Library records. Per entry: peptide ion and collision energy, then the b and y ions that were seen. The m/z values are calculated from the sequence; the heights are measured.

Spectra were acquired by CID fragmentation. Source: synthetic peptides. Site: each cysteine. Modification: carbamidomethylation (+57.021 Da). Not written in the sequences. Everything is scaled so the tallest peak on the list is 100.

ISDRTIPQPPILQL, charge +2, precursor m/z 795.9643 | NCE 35
260.160 2 y2
373.245 4 y3
472.251 1 b4
553.304 1 b10++
573.299 3 b5
583.381 4 y5
609.846 6 b11++
666.388 14 b12++
680.434 99 y6
686.383 83 b6
695.906 1 y12++
730.417 71 b13++
739.422 4 y13++
783.436 2 b7
905.545 82 y8
911.495 100 b8
1008.547 4 b9
1018.630 2 y9
1119.677 1 y10
1218.684 17 b11
1331.768 12 b12

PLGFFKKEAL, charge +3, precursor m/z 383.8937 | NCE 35
132.102 6 y1
203.139 2 y2
211.144 8 b2
268.166 3 b3
294.689 2 y5++
368.224 58 y6++
409.750 1 b7++
415.234 7 b4
441.758 4 y7++
460.277 9 y4
470.269 100 y8++
474.271 7 b8++
509.790 24 b9++
526.811 66 y9++
562.302 2 b5
588.372 5 y5
735.440 2 y6

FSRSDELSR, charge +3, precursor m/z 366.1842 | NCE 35
175.119 7 y1
188.121 6 y3++
235.108 6 b2
239.624 1 b4++
262.151 59 y2
297.138 34 b5++
375.235 43 y3
391.209 2 b3
418.201 13 b7++
431.723 17 y7++
461.717 4 b8++
475.239 100 y8++
478.241 2 b4
504.278 17 y4
593.268 6 b5
722.310 12 b6

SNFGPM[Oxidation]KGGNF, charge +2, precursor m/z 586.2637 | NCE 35
202.082 20 b2
261.637 2 y5++
280.129 6 y2
337.151 1 y3
349.151 23 b3
383.681 9 y7++
394.172 5 y4
406.172 15 b4
412.192 5 y8++
446.703 2 b9++
485.726 100 y9++
503.225 43 b5
522.267 16 y5
542.748 6 y10++
650.260 6 b6
669.302 2 y6
766.355 50 y7
778.355 9 b7
823.377 73 y8
835.377 5 b8
892.398 13 b9
970.445 15 y9
1006.441 7 b10

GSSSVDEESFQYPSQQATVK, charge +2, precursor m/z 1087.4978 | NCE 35
347.229 2 y3
418.193 2 b5
533.220 2 b6
546.325 4 y5
662.263 2 b7
674.383 1 y6
761.415 3 y7
791.305 4 b8
858.468 100 y8
878.337 3 b9
971.955 2 y17++
1015.471 1 y18++
1021.531 49 y9
1025.406 5 b10
1149.590 15 y10
1153.464 11 b11
1296.658 8 y11
1316.528 25 b12
1383.690 14 y12
1413.580 1 b13
1512.733 5 y13
1628.671 2 b15
1641.776 4 y14
1756.802 4 y15
1827.767 2 b17
1928.814 1 b18

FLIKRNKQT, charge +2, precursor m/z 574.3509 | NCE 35
248.124 1 y2
261.160 19 b2
374.244 3 b3
376.219 7 y3
387.733 6 y6++
444.275 25 y7++
450.793 28 b7++
490.262 2 y4
500.817 18 y8++
514.822 100 b8++
646.363 15 y5
658.440 8 b5
772.483 6 b6
774.458 20 y6
887.542 16 y7
900.578 21 b7

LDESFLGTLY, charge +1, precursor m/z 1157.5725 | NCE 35
453.234 2 y4
566.318 12 y5
592.261 6 b5
705.345 20 b6
713.387 6 y6
762.367 8 b7
800.419 6 y7
863.415 31 b8
976.499 100 b9

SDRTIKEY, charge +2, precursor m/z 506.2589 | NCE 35
182.081 11 y1
311.124 4 y2
351.201 5 b6++
359.167 4 b3
405.229 28 y6++
415.722 100 b7++
439.219 7 y3
460.215 2 b4
462.743 2 y7++
552.303 1 y4
573.299 20 b5
653.350 1 y5
701.394 56 b6
830.437 10 b7

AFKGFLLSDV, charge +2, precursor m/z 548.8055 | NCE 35
219.113 7 b2
233.113 15 y2
276.152 2 b5++
320.145 30 y3
332.694 2 b6++
347.208 6 b3
389.237 7 b7++
404.229 3 b4
433.229 29 y4
439.753 1 y8++
490.266 83 b9++
513.287 10 y9++
664.382 41 b6
693.382 2 y6
750.403 19 y7
777.466 100 b7
864.498 28 b8
878.498 32 y8
979.525 25 b9

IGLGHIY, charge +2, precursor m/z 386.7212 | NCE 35
171.113 29 b2
182.081 21 y1
239.642 9 b5++
284.197 8 b3
295.165 8 y2
296.184 7 b6++
301.668 10 y5++
330.179 3 y6++
341.218 3 b4
432.224 1 y3
478.277 10 b5
489.246 35 y4
591.361 23 b6
602.330 65 y5
659.351 100 y6

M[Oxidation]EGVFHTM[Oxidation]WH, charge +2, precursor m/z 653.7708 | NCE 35
277.085 26 b2
334.107 35 b3
342.156 18 y2
364.153 3 y5++
409.679 2 b7++
433.175 34 b4
437.687 6 y6++
483.196 11 b8++
487.221 6 y7++
489.191 14 y3
515.732 68 y8++
576.236 19 b9++
580.244 32 b5
590.239 86 y4
717.302 31 b6
727.298 57 y5
818.350 15 b7
874.366 100 y6
965.386 21 b8
973.435 8 y7
1030.456 36 y8
1151.465 45 b9
1159.499 3 y9

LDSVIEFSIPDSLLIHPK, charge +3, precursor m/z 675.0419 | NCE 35
229.118 6 b2
244.166 1 y2
316.150 2 b3
381.224 2 y3
415.219 4 b4
494.309 2 y4
510.298 15 y9++
528.303 3 b5
566.840 2 y10++
607.393 2 y5
610.356 6 y11++
657.345 4 b6
683.890 8 y12++
748.411 39 y13++
804.953 100 y14++
807.509 3 y7
854.488 10 y15++
890.480 2 b16++
891.446 2 b8
898.004 59 y16++
955.517 12 y17++
1019.588 9 y9

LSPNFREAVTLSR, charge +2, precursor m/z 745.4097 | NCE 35
262.151 10 y2
358.198 12 b6++
375.235 12 y3
458.238 15 b8++
466.270 6 y8++
476.283 38 y4
539.804 25 y9++
558.296 12 b10++
559.287 6 b5
575.351 21 y5
596.825 6 y10++
614.838 4 b11++
645.352 100 y11++
646.388 79 y6
658.354 4 b12++
688.868 25 y12++
715.389 40 b6
775.431 65 y7
844.431 35 b7
915.468 31 b8
1014.537 33 b9
1115.584 21 b10
1228.668 21 b11
1315.700 33 b12

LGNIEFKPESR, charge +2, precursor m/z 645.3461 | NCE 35
262.151 43 y2
285.156 20 b3
382.208 2 y6++
391.194 2 y3
398.240 7 b4
446.730 3 y7++
488.246 100 y4
503.272 15 y8++
527.282 11 b5
560.293 25 y9++
588.804 29 y10++
616.341 39 y5
674.351 12 b6
763.410 85 y6
802.446 13 b7
892.452 95 y7
899.499 1 b8
1005.536 10 y8
1028.541 43 b9
1115.573 2 b10